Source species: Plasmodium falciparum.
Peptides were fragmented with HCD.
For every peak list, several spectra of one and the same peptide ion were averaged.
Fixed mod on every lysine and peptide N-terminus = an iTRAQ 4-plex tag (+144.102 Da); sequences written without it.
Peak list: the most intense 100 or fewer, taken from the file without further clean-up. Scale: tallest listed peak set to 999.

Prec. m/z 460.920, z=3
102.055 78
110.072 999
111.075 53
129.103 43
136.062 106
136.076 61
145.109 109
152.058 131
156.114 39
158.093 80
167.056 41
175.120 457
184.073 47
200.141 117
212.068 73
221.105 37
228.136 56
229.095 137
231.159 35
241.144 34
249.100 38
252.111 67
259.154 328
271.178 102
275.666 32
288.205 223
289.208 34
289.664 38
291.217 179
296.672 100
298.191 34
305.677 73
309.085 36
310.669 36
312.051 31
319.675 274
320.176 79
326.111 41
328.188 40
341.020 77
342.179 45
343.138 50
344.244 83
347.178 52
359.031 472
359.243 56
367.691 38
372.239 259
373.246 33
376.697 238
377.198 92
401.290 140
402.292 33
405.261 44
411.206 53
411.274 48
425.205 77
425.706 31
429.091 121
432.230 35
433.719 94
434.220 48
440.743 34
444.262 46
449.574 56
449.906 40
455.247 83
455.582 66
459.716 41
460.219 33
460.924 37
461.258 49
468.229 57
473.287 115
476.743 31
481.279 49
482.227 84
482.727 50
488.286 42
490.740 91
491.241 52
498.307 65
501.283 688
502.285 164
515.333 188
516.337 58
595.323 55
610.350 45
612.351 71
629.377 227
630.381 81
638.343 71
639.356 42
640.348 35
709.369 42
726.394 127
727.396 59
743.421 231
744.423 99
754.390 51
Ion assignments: 175.12: y1, 288.21: y2, 401.29: y3, 515.33: y4, 629.38: y5, 743.42: y6, 440.74: y7^2+, 259.15: b1, 372.24: b2, 501.28: b3, 638.34: b4, 319.68: b4^2+, 376.70: b5^2+, 433.72: b6^2+, 490.74: b7^2+, 158.09: y1-NH3, 271.18: y2-NH3, 498.31: y4-NH3, 612.35: y5-NH3, 726.39: y6-NH3, 432.23: y7-NH3^2+, 310.67: b4-H2O^2+, 367.69: b5-H2O^2+, 425.21: b6-NH3^2+, 482.23: b7-NH3^2+, 231.16: a1, 344.24: a2, 473.29: a3, 610.35: a4, 455.25: prec-NH3^3+, 460.92: prec^3+, 200.14: internal NI-CO, 228.14: internal NI, 229.10: internal NN, 252.11: internal HN, 342.18: internal NNI, 343.14: internal NNN, 102.06: immonium E, 110.07: immonium H, 145.11: tag ion, 111.08: immonium H iso1, 289.21: y2 iso1, 320.18: b4^2+ iso1, 373.25: b2 iso1, 377.20: b5^2+ iso1, 402.29: y3 iso1, 425.71: b6-NH3^2+ iso1, 434.22: b6^2+ iso1, 455.58: prec-NH3^3+ iso1, 461.26: prec^3+ iso1, 482.73: b7-NH3^2+ iso1, 491.24: b7^2+ iso1, 502.29: b3 iso1, 516.34: y4 iso1, 630.38: y5 iso1, 639.36: b4 iso1, 640.35: b4 iso2, 727.40: y6-NH3 iso1, 744.42: y6 iso1
Best match: NIEHNNNIIR
Confidence in the match: near certain, 99%
Alternatives: -
Mods: only the fixed ones | Molecular formula: C55[13C]3H97N20[15N]O18 | Calculated mass: 1379.7391 Da | Explained intensity: 73% | Bond coverage: 9 of 9 | Source protein: Metacaspase-3 (MCA3, Q8ILT4) | Residues: 115-124 | Species: Plasmodium falciparum